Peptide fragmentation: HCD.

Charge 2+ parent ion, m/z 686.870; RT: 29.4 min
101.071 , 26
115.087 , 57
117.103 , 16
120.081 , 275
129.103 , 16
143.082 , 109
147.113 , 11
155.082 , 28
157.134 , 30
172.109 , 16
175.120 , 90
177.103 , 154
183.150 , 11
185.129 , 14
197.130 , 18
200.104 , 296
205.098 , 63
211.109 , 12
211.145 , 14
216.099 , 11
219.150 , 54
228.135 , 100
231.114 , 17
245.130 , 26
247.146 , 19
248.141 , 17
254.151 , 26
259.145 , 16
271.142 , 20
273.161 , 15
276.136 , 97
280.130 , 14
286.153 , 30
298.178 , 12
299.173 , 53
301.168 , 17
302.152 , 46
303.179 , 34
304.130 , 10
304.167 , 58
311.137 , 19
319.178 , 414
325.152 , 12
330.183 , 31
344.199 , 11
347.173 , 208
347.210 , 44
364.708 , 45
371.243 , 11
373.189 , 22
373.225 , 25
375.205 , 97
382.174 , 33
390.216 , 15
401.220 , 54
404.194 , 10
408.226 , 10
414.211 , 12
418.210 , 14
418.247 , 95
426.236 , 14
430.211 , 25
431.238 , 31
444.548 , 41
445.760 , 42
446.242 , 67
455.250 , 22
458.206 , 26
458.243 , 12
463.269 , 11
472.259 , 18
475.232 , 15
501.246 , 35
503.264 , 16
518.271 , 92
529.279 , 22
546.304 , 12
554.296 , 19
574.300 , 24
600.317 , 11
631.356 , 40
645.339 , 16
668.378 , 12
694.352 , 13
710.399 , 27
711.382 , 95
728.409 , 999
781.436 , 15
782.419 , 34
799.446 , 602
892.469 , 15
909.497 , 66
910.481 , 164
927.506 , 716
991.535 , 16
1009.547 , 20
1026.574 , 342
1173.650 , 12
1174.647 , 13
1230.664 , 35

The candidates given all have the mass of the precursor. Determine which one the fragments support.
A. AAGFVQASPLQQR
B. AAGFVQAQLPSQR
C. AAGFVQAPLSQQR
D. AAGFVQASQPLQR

C (AAGFVQAPLSQQR). Matching the b and y ions to the spectrum gives 16 for A, 16 for B, 18 for C and 15 for D.

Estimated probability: 0.99
Ions assigned:
  175.120 y1
  303.179 y2
  431.238 y3
  518.271 y4
  631.356 y5
  728.409 y6
  364.708 y6²⁺
  799.446 y7
  927.506 y8
  1026.574 y9
  1173.650 y10
  1230.664 y11
  143.082 b2
  200.104 b3
  347.173 b4
  446.242 b5
  574.300 b6
  645.339 b7
  286.153 y2-NH3
  414.211 y3-NH3
  501.246 y4-NH3
  710.399 y6-H2O
  711.382 y6-NH3
  781.436 y7-H2O
  782.419 y7-NH3
  909.497 y8-H2O
  910.481 y8-NH3
  455.250 y8-H2O²⁺
  1009.547 y9-NH3
  115.087 a2
  172.109 a3
  319.178 a4
  418.247 a5
  546.304 a6
  177.103 internal GF-CO
  183.150 internal PL-CO
  205.098 internal GF
  211.145 internal PL
  216.099 internal SQ
  219.150 internal FV-CO
  228.135 internal VQ
  247.146 internal FV
  276.136 internal AGF
  298.178 internal PLS
  299.173 internal VQA
  304.167 internal GFV
  375.205 internal FVQ
  426.236 internal PLSQ
  554.296 internal PLSQQ
  101.071 Q immonium
  120.081 F immonium
  1174.647 y10 13C